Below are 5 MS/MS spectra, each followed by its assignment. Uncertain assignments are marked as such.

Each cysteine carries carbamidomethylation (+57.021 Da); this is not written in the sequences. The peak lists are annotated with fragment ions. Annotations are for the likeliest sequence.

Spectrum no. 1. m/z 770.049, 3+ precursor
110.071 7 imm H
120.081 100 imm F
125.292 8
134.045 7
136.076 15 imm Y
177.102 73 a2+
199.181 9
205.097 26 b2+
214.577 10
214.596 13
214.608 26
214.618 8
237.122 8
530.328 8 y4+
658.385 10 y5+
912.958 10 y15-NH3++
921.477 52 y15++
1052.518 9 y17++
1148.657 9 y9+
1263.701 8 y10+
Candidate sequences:
  GFFDPNTHEN(deam)LTYLQLLER, likely
  GFFDPN(deam)THENLTYLQLLER, unlikely
The fragments leave the site open.
Precursor neutral mass: 2307.125 Da

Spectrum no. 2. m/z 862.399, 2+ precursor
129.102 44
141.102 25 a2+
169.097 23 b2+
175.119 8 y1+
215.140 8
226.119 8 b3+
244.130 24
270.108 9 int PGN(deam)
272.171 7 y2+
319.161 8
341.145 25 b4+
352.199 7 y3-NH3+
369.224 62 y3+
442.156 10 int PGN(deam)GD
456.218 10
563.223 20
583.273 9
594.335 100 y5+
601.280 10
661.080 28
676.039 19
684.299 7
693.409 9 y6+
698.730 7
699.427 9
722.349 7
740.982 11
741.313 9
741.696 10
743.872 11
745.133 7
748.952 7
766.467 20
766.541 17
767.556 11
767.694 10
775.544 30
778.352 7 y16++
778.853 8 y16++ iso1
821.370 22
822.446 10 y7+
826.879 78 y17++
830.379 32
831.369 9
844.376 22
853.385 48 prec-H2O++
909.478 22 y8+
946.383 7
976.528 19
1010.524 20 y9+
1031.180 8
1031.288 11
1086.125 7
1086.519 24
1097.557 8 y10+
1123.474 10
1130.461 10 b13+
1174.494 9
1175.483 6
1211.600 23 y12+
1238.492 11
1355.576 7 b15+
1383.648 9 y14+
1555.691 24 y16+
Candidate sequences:
  APGN(deam)GDGGSTSEVPQPPR, confident
Calculated monoisotopic mass: 1722.7809 Da
Bonds covered: 14 of 17
Source protein: Mortality factor 4-like protein 2 (Morf4l2, Q9R0Q4)
Species: Mus musculus
Precursor neutral mass: 1722.783 Da

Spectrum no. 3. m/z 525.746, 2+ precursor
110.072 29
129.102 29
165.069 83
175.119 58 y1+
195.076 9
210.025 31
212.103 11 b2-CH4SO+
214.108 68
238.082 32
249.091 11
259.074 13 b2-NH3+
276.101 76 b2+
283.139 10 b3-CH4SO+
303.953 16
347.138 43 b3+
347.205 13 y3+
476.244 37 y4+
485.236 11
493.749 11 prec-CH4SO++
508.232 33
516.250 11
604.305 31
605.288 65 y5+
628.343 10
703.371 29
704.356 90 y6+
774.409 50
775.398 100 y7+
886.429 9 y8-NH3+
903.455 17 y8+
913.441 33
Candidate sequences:
  M(ox)QAVQ(deam)EATR, confident
Calculated monoisotopic mass: 1049.4812 Da
Bonds covered: 7 of 8
Source protein: Plectin (Plec, Q9QXS1)
Species: Mus musculus
Precursor neutral mass: 1049.477 Da

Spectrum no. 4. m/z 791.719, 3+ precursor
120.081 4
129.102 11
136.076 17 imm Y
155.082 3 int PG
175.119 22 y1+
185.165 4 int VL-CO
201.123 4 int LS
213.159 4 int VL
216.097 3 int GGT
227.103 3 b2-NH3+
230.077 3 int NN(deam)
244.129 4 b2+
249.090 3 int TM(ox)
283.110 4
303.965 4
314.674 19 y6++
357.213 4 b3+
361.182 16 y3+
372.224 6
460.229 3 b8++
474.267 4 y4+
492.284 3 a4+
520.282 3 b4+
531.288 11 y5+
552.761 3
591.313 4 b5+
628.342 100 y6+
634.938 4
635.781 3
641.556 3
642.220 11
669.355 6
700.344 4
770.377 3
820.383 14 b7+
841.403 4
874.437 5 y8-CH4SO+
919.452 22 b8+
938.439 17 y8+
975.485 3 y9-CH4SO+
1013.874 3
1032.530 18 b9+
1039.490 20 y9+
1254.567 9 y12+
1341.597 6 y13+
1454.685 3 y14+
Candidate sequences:
  KDLYANN(deam)VLSGGTTM(ox)YPGIADR, possible
  KDLYAN(deam)NVLSGGTTM(ox)YPGIADR, possible
The fragments leave the site open.
Precursor neutral mass: 2372.135 Da

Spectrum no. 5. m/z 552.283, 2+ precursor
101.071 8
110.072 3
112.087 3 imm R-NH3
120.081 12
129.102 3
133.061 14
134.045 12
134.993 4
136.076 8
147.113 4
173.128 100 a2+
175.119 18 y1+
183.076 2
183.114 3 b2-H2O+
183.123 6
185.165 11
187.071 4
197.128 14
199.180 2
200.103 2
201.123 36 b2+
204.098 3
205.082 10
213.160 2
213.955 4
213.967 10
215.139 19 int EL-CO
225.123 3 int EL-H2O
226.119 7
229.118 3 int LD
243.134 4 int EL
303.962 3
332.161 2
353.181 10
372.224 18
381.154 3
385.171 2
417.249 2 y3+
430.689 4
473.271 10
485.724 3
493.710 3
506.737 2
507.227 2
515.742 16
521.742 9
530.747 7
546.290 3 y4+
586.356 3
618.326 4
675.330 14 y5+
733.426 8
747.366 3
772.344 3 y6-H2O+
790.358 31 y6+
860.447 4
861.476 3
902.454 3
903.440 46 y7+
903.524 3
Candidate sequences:
  SILDEELQ(deam)R, confident
Calculated monoisotopic mass: 1102.5506 Da
Bonds covered: 6 of 8
Source protein: Plectin (Plec, Q9QXS1)
Species: Mus musculus
Precursor neutral mass: 1102.551 Da

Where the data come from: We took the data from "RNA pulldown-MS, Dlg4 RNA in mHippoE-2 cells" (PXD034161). Sample species: Mus musculus. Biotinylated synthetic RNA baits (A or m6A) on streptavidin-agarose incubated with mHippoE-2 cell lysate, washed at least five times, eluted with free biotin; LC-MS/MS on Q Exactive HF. Cleavage enzyme: trypsin. Instrument used: Q Exactive HF.